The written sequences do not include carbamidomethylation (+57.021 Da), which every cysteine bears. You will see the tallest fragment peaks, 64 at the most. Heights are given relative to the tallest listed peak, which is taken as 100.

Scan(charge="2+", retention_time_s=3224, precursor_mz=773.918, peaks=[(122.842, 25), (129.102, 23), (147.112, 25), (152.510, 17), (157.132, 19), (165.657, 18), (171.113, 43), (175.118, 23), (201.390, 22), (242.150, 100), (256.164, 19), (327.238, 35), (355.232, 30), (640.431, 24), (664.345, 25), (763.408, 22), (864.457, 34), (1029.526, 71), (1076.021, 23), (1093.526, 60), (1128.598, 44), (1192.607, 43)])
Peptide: VAALVNDTVGTLM[Oxidation]AR
Confidence: almost certain
PTMs: oxidation on M13
Molecular formula: C65H115N19O22S
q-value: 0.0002
Ion assignments: 171.11 b2+, 175.12 y1+, 242.15 b3+, 256.16 AAL internal, 327.24 a4+, 355.23 b4+, 664.35 y6+, 763.41 y7+, 864.46 y8+, 1029.53 y10-CH4SO+, 1093.53 y10+, 1128.60 y11-CH4SO+, 1192.61 y11+

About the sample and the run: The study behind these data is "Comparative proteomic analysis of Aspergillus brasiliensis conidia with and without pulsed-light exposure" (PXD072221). Taxonomy: Aspergillus brasiliensis CBS 101740. Sample conditions: strain: CBS 101740; material: conidia; treatment: untreated control; dose: 0 J/cm2. The peptides come from proteins digested with trypsin. Instrument = Q Exactive HF.